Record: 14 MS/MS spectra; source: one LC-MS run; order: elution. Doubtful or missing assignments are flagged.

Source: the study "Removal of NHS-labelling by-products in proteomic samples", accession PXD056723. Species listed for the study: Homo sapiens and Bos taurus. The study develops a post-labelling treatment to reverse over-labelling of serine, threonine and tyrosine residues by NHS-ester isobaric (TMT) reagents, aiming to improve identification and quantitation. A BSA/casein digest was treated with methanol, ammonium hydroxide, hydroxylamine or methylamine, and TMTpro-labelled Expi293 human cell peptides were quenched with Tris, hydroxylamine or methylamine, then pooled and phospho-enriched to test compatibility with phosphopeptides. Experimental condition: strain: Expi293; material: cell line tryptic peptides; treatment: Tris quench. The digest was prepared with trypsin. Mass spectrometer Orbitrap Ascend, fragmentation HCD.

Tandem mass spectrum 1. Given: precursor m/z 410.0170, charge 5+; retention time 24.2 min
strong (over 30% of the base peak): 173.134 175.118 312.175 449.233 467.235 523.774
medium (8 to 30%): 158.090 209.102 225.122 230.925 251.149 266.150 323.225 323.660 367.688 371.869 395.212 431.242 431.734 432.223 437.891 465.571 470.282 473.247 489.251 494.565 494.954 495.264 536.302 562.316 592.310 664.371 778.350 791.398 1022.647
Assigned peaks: 467.235 b7(2+), 175.118 y1, 312.175 y2, 523.774 b8(2+), 449.233 y3, 431.734 y8(2+), 437.891 b11(3+), 209.102 int(HA), 495.264 b13(3+), 562.316 y4, 225.122 y3(2+), 395.212 b9(3+), 251.149 int(LH), 592.310 b9(2+), 158.090 y1-NH3
Proposed peptide: [TMTpro]-GGAGRDDLHAGTALHHR as its M+1 isotope (prob. 0.99)

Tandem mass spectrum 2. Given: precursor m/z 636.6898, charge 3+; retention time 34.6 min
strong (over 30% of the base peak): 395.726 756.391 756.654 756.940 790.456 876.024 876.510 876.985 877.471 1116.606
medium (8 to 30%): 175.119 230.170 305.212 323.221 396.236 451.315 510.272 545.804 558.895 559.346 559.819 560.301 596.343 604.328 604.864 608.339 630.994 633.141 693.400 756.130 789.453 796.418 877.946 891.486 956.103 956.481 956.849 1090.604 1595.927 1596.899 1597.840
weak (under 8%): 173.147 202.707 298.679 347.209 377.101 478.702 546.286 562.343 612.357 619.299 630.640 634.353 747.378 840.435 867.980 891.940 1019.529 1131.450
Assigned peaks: 790.456 y8, 395.726 y8(2+), 559.819 b8(2+), 596.343 y6, 693.400 y7, 510.272 b7(2+), 305.212 tag ion, 175.119 y1, 608.339 b9(2+), 1019.529 b7, 298.679 y6(2+), 347.209 y7(2+)
Proposed peptide: [TMTpro]-RPSGETSVPPPPAVGR (prob. 0.35)

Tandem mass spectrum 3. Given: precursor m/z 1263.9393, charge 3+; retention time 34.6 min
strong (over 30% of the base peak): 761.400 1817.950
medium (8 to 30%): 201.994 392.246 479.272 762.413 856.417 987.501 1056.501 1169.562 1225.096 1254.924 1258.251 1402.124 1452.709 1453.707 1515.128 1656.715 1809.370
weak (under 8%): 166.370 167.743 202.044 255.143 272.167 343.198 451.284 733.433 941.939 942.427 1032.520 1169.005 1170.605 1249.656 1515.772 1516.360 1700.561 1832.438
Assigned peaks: 761.400 b5, 856.417 y9, 479.272 b2, 392.246 b1, 1453.707 y15 isotope, 987.501 b7, 1452.709 y15, 1056.501 y11, 272.167 y2, 451.284 a2, 941.939 b16(2+), 255.143 y2-NH3
Proposed peptide: [TMTpro]-SSPGQPEAGPEGAQERPSQAAPAVEAEGPGSSQAPR as its M+1 isotope (prob. 0.40); else [TMTpro]-SSPGQPEAGPEGAQERPSQ[Deamidated]AAPAVEAEGPGSSQAPR (prob. 0.10); else [TMTpro]-SSPGQPEAGPEGAQ[Deamidated]ERPSQAAPAVEAEGPGSSQAPR (prob. 0.05)

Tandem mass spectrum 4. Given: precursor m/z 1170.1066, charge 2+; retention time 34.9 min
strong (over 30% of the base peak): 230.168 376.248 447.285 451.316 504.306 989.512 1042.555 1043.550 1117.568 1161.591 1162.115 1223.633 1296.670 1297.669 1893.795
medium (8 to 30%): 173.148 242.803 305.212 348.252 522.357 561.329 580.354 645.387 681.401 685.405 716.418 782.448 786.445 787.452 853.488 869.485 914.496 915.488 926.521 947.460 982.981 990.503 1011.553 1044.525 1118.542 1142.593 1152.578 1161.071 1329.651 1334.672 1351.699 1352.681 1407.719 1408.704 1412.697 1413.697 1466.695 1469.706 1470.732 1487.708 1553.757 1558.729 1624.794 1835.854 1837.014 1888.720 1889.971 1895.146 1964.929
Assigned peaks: 1297.669 y10 isotope, 376.248 b1, 1043.550 b7 isotope, 1296.670 y10, 1042.555 b7, 451.316 y1, 504.306 b2, 926.521 y6, 787.452 b5 isotope, 914.496 b6, 522.357 y2, 305.212 tag ion, 561.329 b3, 1413.697 b11 isotope, 348.252 a1, 786.445 b5, 1412.697 b11, 685.405 y3, 1142.593 y8, 1407.719 y11-NH3, 1469.706 b12
Proposed peptide: [TMTpro]-AQGPQQQPGSEGPSYAK[TMTpro] as its M+1 isotope (prob. 0.90)

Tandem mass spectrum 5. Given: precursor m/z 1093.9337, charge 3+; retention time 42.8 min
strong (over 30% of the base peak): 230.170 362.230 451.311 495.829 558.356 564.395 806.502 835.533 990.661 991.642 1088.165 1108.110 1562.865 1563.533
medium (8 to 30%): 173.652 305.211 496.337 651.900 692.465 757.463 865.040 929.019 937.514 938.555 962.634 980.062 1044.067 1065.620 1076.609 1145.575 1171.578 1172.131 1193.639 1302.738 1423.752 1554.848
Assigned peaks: 451.311 y1, 990.661 b4, 564.395 y2, 495.829 b4(2+), 806.502 y4, 362.230 b1, 1108.110 b18(2+), 558.356 b3, 1145.575 y20(2+), 1044.067 b17(2+), 651.900 b8(2+), 692.465 y3, 929.019 b15(2+), 1172.131 b19(2+), 757.463 b11(2+), 1065.620 y6, 1423.752 y9
Proposed peptide: [TMTpro]-GPVK[TMTpro]PTGGPGGGGTQTQ[Deamidated]QQMNQLK[TMTpro] (prob. 0.65); else [TMTpro]-GPVK[TMTpro]PTGGPGGGGTQTQQ[Deamidated]QMNQLK[TMTpro] (prob. 0.15); else [TMTpro]-GPVK[TMTpro]PTGGPGGGGTQTQQQMNQLK[TMTpro] as its M+1 isotope (prob. 0.05)

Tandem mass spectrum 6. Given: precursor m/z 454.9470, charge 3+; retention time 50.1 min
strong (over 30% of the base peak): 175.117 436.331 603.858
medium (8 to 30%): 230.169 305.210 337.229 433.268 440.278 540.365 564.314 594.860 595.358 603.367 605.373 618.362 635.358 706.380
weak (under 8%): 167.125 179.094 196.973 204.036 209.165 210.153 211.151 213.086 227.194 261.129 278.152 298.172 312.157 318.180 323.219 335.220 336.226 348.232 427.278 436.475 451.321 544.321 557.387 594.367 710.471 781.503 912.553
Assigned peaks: 175.117 y1, 433.268 b1, 564.314 b2, 706.380 b4, 540.365 y4-NH3, 635.358 b3, 594.367 b8(2+), 427.278 y3-NH3, 557.387 y4, 710.471 y6-NH3, 781.503 y7-NH3, 912.553 y8-NH3
Proposed peptide: [TMTpro]-QMAAVLLRR as its M+1 isotope (prob. 0.99)

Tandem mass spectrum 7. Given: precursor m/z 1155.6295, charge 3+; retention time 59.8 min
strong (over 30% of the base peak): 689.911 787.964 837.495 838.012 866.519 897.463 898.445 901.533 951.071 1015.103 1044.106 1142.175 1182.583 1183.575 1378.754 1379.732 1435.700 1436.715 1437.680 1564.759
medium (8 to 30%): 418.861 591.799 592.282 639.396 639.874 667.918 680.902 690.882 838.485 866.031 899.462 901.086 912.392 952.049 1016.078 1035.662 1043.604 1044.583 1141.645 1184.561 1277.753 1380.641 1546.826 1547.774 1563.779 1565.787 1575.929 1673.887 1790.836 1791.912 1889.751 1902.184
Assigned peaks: 897.463 y8, 1182.583 y11, 689.911 b9(2+), 787.964 b11(2+), 1436.715 y14 isotope, 1435.700 y14, 901.533 b14(2+), 1044.106 b17(2+) isotope, 1015.103 b16(2+), 951.071 b15(2+), 1563.779 y15, 680.902 b9-H2O(2+), 1043.604 b17(2+), 591.799 y11(2+), 866.031 b13(2+), 639.396 b8(2+), 1035.662 b4
Proposed peptide: [TMTpro]-K[TMTpro]AVQGGGATPVVGAVQGPVPGMPPMTQAPR as its M+1 isotope (prob. 0.35); else [TMTpro]-K[TMTpro]AVQGGGATPVVGAVQGPVPGMPPMTQ[Deamidated]APR (prob. 0.20); else [TMTpro]-K[TMTpro]AVQGGGATPVVGAVQ[Deamidated]GPVPGMPPMTQAPR (prob. 0.20)

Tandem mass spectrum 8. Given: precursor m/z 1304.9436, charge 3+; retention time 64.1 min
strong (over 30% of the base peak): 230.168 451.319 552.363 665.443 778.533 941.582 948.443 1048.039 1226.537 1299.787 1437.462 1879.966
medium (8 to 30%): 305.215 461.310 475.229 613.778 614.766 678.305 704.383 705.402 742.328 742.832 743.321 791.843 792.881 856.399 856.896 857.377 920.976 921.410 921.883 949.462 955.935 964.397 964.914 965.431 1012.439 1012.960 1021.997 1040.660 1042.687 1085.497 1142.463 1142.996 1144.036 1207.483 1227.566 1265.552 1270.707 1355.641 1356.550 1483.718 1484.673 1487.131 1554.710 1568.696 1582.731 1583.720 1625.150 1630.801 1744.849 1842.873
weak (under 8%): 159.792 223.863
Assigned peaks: 665.443 y3, 552.363 y2, 451.319 y1, 941.582 y5, 778.533 y4, 1226.537 b7, 856.896 b11(2+), 1040.660 y6, 921.410 b12(2+), 613.778 b7(2+), 1142.996 b16(2+), 742.832 b9(2+), 964.914 b13(2+), 1583.720 b10, 1484.673 b9, 1012.439 b14-H2O(2+), 678.305 b8(2+), 461.310 b1, 1085.497 b15(2+), 1012.960 b14-NH3(2+), 305.215 tag ion
Proposed peptide: [TMTpro]-RQDEDYDEQ[Deamidated]VEESLQDEDDNDVYILTK[TMTpro] (prob. 0.30); else [TMTpro]-RQDEDYDEQVEESLQDEDDNDVYILTK[TMTpro] as its M+1 isotope (prob. 0.20); else [TMTpro]-RQDEDYDEQVEESLQDEDDN[Deamidated]DVYILTK[TMTpro] (prob. 0.10); else [TMTpro]-RQDEDYDEQVEESLQ[Deamidated]DEDDNDVYILTK[TMTpro] (prob. 0.05)

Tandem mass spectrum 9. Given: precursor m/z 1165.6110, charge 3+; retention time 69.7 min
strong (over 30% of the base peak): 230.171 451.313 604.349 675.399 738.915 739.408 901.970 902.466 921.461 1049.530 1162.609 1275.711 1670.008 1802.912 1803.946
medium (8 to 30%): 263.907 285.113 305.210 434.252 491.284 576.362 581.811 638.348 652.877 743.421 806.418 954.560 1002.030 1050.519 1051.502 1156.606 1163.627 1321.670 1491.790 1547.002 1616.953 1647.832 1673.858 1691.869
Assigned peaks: 902.466 y10(2+) isotope, 901.970 y10(2+), 738.915 y7(2+), 1802.912 y10, 675.399 b4, 1049.530 b7, 451.313 y1, 921.461 b6, 1275.711 b9, 1162.609 b8, 652.877 y5(2+), 1002.030 y12(2+), 743.421 y3, 1673.858 b13-NH3, 434.252 b1, 491.284 b2, 576.362 a3
Proposed peptide: [TMTpro]-EGIAMDQLLSQSLPNDGDEK[TMTpro]YEK[TMTpro] as its M+2 isotope (prob. 0.98)

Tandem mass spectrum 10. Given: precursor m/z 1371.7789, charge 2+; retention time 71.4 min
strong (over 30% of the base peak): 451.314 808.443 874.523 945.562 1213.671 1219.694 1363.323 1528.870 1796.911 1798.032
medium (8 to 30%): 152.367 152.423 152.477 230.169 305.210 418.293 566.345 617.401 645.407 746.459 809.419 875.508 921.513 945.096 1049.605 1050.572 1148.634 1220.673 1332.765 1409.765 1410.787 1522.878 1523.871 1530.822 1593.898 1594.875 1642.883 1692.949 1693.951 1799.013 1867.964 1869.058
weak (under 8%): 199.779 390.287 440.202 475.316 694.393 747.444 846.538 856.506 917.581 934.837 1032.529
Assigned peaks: 945.562 b7, 1213.671 b10, 874.523 b6, 1528.870 y11, 451.314 y1, 1219.694 y8, 808.443 y4, 418.293 b1, 1148.634 y7, 746.459 b5, 1523.871 b13 isotope, 1332.765 y9, 1522.878 b13, 921.513 y5, 566.345 y2, 645.407 b4, 305.210 tag ion, 1593.898 b14, 694.393 y3, 475.316 b2, 856.506 b6-H2O
Proposed peptide: [TMTpro]-LGGLTQAPGNPVLAVQINQDK[TMTpro] as its M+1 isotope (prob. 0.85)

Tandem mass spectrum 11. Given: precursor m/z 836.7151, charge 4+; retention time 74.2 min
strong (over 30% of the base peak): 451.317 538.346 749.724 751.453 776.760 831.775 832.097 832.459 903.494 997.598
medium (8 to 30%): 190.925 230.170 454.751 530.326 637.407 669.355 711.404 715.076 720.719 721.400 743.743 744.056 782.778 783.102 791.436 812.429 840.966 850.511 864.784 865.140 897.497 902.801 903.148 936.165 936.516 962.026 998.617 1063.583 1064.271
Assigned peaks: 538.346 y2, 751.453 y4, 451.317 y1, 832.459 b10-NH3(2+), 831.775 b17(3+), 749.724 b15(3+), 997.598 y6, 902.801 b19(3+), 850.511 y5, 637.407 y3, 897.497 b11(2+), 720.719 b14(3+), 782.778 b16(3+), 840.966 b10(2+), 711.404 y10(2+), 791.436 b9(2+), 669.355 y15(3+), 530.326 b3-H2O
Proposed peptide: [TMTpro]-SGVEK[TMTpro]DLDEVLQTHSVFVNVSK[TMTpro] as its M+1 isotope (prob. 0.80); else [TMTpro]-SGVEK[TMTpro]DLDEVLQ[Deamidated]THSVFVNVSK[TMTpro] (prob. 0.10)

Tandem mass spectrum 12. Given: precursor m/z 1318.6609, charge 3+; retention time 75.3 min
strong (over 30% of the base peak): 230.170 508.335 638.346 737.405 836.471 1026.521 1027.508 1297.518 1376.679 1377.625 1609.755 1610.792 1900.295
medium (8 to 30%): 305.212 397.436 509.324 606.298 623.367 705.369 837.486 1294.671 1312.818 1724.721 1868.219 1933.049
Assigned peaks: 508.335 y2, 836.471 b5, 737.405 b4, 1376.679 b9, 638.346 b3, 305.212 tag ion, 623.367 y3
Proposed peptide: [TMTpro]-GFEVVYM[Oxidation]TEPIDEYC[Carbamidomethyl]VQQLK[TMTpro]EFDGK[TMTpro] as its M+1 isotope (prob. 0.65); else [TMTpro]-GFEVVYM[Oxidation]TEPIDEYC[Carbamidomethyl]VQ[Deamidated]QLK[TMTpro]EFDGK[TMTpro] (prob. 0.15); else [TMTpro]-GFEVVYM[Oxidation]TEPIDEYC[Carbamidomethyl]VQQ[Deamidated]LK[TMTpro]EFDGK[TMTpro] (prob. 0.10)

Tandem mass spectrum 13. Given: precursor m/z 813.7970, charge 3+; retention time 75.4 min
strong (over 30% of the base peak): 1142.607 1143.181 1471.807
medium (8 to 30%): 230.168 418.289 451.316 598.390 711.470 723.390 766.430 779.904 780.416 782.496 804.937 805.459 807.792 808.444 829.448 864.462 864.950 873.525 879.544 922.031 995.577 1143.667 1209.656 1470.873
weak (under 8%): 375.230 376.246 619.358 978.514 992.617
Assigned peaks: 451.316 y1, 782.496 y4, 829.448 b13(2+), 766.430 b5, 598.390 y2, 779.904 b12(2+), 807.792 precursor-H2O(3+), 864.950 b14(2+), 711.470 y3, 992.617 b7, 376.246 b1, 619.358 b4
Proposed peptide: [TMTpro]-ATAAFILAN[Deamidated]EHNVALFK[TMTpro] (prob. 0.50); else [TMTpro]-ATAAFILANEHN[Deamidated]VALFK[TMTpro] (prob. 0.30); else [TMTpro]-ATAAFILANEHNVALFK[TMTpro] as its M+1 isotope (prob. 0.10)

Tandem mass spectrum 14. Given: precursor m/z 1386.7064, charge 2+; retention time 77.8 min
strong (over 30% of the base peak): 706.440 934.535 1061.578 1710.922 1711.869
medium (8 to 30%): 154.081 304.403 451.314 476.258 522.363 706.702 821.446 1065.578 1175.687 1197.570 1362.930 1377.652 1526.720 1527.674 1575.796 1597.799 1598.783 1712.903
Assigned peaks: 1061.578 y7, 706.440 y4, 934.535 b6, 451.314 y1, 1526.720 b12, 821.446 b5, 1575.796 y13, 1597.799 b13, 1065.578 b7, 522.363 y2
Proposed peptide: [TMTpro]-NGMTLLMMGSADALPEEPSAK[TMTpro] as its M+1 isotope (prob. 0.99)